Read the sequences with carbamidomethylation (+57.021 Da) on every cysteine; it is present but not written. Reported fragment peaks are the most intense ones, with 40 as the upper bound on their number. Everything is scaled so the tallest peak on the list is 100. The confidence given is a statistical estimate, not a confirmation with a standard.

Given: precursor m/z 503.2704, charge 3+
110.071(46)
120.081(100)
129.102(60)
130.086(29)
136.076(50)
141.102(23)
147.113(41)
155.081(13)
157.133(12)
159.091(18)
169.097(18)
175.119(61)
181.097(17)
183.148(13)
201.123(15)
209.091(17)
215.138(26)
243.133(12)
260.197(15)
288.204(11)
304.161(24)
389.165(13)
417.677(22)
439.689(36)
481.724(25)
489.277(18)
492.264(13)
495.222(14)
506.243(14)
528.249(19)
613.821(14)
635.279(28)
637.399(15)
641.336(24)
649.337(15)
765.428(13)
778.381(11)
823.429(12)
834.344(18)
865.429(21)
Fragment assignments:
| m/z | ion |
|---|---|
| 110.071 | H immonium |
| 120.081 | F immonium |
| 175.119 | y1 |
| 183.148 | a2 |
| 528.249 | y4 |
| 613.821 | y10²⁺ |
| 641.336 | y5 |
| 649.337 | y11²⁺ |
| 865.429 | y7 |
Top hit: LPAFTLSHLESHR
ID confidence: very high
Modified residues: none
Calculated mass: 1506.7943 Da
Bonds covered: 6 of 12
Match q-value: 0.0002
Protein match: BOS complex subunit NCLN (Ncln, Q8VCM8)
Residues: 380-392
Precursor neutral mass: 1506.789 Da
Order taken from the database: L1-P2, F4-L6, S7-H8, E10-H12

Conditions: This one is from Mus musculus. The proteins were cleaved with trypsin. The spectra come from Orbitrap Exploris 480, and fragmentation was by HCD.